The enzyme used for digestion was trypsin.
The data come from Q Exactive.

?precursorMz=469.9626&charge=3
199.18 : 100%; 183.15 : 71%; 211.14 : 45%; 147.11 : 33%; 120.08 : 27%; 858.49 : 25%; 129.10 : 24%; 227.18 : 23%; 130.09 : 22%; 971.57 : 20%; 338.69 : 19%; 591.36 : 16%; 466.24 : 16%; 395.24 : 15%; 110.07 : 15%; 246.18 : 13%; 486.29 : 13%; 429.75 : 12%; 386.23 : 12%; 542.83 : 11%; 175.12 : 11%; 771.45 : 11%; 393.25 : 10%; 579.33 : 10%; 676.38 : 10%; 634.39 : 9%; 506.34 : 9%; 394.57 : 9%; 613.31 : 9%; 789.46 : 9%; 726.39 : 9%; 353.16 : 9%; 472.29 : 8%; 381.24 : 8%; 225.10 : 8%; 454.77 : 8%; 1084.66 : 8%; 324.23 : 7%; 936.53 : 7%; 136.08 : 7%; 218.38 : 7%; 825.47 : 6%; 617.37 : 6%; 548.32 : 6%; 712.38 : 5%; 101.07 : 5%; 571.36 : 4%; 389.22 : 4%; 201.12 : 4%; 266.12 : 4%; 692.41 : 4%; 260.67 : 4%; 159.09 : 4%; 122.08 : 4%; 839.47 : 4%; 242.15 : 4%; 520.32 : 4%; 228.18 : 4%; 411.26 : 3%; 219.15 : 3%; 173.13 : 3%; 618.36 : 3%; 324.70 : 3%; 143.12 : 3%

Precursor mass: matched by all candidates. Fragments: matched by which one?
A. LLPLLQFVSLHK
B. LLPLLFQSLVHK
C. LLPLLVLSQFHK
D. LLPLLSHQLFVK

D. Match counts for b and y ions: 10 for A, 10 for B, 10 for C and 16 for D.

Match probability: 0.99
Marked peaks: 101.07 [Q immonium], 110.07 [H immonium], 120.08 [F immonium], 129.10 [y1-H2O], 130.09 [y1-NH3], 147.11 [y1], 173.13 [internal LS-CO], 183.15 [internal LP-CO], 199.18 [a2], 201.12 [internal LS], 211.14 [internal LP], 225.10 [internal SH], 227.18 [b2], 242.15 [internal QL], 246.18 [y2], 266.12 [internal HQ], 324.23 [b3], 353.16 [internal SHQ], 386.23 [y6^2+], 389.22 [internal QLF], 393.25 [y3], 394.57 [y10^3+], 411.26 [internal PLLS], 429.75 [y7^2+], 466.24 [internal LSHQ], 486.29 [y8^2+], 506.34 [y4], 542.83 [y9^2+], 548.32 [internal PLLSH], 591.36 [y10^2+], 617.37 [y5-NH3], 634.39 [y5], 676.38 [internal PLLSHQ], 771.45 [y6], 858.49 [y7], 971.57 [y8], 1084.66 [y9]